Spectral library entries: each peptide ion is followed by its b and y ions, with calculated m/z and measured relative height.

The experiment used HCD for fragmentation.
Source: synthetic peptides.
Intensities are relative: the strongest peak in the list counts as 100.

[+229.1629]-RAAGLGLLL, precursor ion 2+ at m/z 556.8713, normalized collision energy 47
868.557 <14> [b7+]
755.473 <100> [b6+]
727.471 <31> [y8+]
698.451 <13> [b5+]
656.434 <2> [y7+]
585.367 <14> [b4+]
528.346 <4> [b3+]
491.324 <1> [b8++]
457.308 <3> [b2+]
434.782 <13> [b7++]
386.271 <14> [b1+]
378.240 <87> [b6++]
349.729 <15> [b5++]
293.187 <17> [b4++]
245.186 <17> [y2+]
132.102 <13> [y1+]

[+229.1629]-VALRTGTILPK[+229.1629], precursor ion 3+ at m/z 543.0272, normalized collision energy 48
1114.715 <2> [y8+]
1041.662 <4> [b8+]
928.578 <4> [b7+]
699.497 <1> [y4+]
669.461 <1> [b4+]
649.922 <2> [y10++]
614.403 <1> [y9++]
586.413 <9> [y3+]
577.877 <3> [b9++]
521.335 <8> [b8++]
513.360 <21> [b3+]
473.328 <100> [y2+]
464.793 <12> [b7++]
429.287 <3> [y6++]
414.269 <2> [b6++]
400.276 <37> [b2+]
376.276 <42> [y1+]
335.234 <6> [b4++]
329.239 <27> [b1+]
237.168 <10> [y2++]

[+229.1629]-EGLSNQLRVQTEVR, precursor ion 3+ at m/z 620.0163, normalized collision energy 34
842.465 <9> [b13++]
792.931 <82> [b12++]
750.418 <9> [y13++]
731.405 <9> [y6+]
529.318 <9> [b3+]
274.187 <100> [y2+]
175.119 <27> [y1+]

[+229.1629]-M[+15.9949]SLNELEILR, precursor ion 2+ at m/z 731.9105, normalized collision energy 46
1086.615 <16> [y9+]
999.583 <28> [y8+]
886.499 <5> [y7+]
820.407 <9> [b5+]
772.456 <4> [y6+]
691.365 <5> [b4+]
643.414 <20> [y5+]
577.322 <3> [b3+]
530.330 <7> [y4+]
464.238 <5> [b2+]
401.287 <24> [y3+]
377.206 <4> [b1+]
288.203 <12> [y2+]
175.119 <100> [y1+]